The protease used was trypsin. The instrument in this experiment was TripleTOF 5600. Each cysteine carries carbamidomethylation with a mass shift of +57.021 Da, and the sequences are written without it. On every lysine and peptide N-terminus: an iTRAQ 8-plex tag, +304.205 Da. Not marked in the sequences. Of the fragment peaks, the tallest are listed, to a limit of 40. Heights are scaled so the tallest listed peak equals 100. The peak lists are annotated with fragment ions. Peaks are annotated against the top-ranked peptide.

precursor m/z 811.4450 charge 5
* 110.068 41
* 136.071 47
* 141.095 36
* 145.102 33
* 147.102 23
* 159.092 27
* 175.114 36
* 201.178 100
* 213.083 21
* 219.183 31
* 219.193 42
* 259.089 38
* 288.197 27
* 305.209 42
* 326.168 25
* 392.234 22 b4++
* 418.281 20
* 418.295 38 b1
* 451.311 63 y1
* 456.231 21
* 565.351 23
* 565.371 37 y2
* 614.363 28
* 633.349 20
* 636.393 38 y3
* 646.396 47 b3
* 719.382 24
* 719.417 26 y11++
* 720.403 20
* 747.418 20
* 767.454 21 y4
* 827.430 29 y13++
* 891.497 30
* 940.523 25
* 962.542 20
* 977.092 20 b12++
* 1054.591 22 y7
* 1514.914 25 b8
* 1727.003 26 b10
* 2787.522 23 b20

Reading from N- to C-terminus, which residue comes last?
K, that is, lysine.

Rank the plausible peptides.
ILDHLEGKPDLIIGNYTDGNLVSSLMANK - very strong